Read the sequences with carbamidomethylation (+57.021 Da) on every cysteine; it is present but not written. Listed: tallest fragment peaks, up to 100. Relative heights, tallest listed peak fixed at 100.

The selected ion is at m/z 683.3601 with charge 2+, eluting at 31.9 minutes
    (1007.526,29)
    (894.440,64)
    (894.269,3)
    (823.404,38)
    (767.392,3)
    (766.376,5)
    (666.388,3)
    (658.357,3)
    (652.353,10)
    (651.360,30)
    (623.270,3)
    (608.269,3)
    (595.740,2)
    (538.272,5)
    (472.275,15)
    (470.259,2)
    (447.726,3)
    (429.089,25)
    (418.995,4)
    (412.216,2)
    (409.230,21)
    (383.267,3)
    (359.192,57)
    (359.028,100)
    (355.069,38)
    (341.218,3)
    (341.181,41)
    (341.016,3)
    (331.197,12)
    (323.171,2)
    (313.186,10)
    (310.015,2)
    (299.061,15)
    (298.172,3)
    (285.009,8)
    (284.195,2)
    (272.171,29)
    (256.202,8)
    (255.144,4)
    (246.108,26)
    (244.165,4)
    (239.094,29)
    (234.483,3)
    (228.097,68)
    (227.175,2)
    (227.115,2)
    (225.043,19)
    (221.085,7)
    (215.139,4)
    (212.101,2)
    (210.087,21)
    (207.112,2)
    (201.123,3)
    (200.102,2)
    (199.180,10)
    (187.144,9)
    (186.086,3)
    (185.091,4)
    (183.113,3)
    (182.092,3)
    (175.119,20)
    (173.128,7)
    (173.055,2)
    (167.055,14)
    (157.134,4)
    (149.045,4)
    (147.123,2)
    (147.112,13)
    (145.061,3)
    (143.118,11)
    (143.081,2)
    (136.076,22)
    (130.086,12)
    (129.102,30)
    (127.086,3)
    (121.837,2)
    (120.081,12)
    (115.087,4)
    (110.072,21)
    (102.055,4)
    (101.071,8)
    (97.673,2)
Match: [Carbamyl]-TTLLAGDIEHPR
Confidence: very strong
Modified residues: carbamylation on the N-terminus
Molecular formula: C58H96N18O20
Explained intensity: 50%
Backbone bonds with an ion: 11 of 11
Protein's organism: Homo sapiens
Observed mass: 1364.706 Da
Stretches of unproven order: none
Peak assignments:
175.119	y1 +R
272.171	y2 +P
409.230	y3 +H
538.272	y4 +E
651.360	y5 +I
766.376	y6 +D
823.404	y7 +G
894.440	y8 +A
447.726	y8 2+
1007.526	y9 +L
145.061	b1 +[Carbamyl]-T
246.108	b2 +T
359.192	b3 +L
472.275	b4 +L
255.144	y2-NH3
228.097	b2-H2O
341.181	b3-H2O
331.197	a3
173.055	GD internal
187.144	TL-CO internal
199.180	LL-CO internal
215.139	TL internal
227.175	LL internal
102.055	imm(E)
110.072	imm(H)

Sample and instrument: This sample is of Homo sapiens origin. Conditions of this sample: material: lung tissue; clinical group: adjacent non-tumor lung; method: label-free LC-MS/MS, Q Exactive, basic reversed-phase fractionation; fraction: bRPLC fraction 08. The proteins were cleaved with trypsin. Which fragmentation method? HCD.